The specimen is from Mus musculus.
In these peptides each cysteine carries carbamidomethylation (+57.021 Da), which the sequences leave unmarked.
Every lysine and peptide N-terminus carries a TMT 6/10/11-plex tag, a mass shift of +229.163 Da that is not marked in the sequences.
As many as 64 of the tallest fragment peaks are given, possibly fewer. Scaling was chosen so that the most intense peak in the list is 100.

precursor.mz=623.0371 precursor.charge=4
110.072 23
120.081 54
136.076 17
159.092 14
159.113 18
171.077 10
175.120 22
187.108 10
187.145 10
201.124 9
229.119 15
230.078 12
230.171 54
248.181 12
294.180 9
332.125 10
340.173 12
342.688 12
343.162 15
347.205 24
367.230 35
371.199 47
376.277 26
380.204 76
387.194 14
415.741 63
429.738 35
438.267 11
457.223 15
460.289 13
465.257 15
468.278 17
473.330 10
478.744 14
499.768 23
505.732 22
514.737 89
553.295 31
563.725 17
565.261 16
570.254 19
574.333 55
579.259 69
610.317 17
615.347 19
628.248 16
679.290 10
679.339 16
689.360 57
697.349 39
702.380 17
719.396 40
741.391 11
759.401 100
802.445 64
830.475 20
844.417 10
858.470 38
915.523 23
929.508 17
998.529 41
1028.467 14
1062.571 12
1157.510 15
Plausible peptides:
1) HADGSFS[+79.9663]DEMSTILDNLATR [85%]
2) HADGS[+79.9663]FSDEMSTILDNLATR [15%]
Same sequence; the site is what is uncertain.
PTMs: phosphorylation on S7
Chemical formula: C98[13C]4H163N27[15N]O40PS
Calculated mass: 2488.1144 Da
Mass error: +2.0 ppm
Intensity explained: 50%
Measured neutral mass: 2488.119 Da
Order taken from the database: S7-D8, M10-T12, A18-T19
What each peak is, taking the likeliest candidate:
175.120	y1
347.205	y3
460.289	y4
574.333	y5
689.360	y6
802.445	y7
915.523	y8
367.230	b1
438.267	b2
553.295	b3
610.317	b4
697.349	b5
844.417	b6
563.725	b8 2+
628.248	b9 2+
679.339	b5-H2O
340.173	b5-H2O 2+
457.223	b7-H3PO4 2+
1028.467	b8-H3PO4
514.737	b8-H3PO4 2+
1157.510	b9-H3PO4
579.259	b9-H3PO4 2+
201.124	int LD-CO
229.119	int LD
230.078	int DN
343.162	int LDN
110.072	imm. H
120.081	imm. F
230.171	whole tag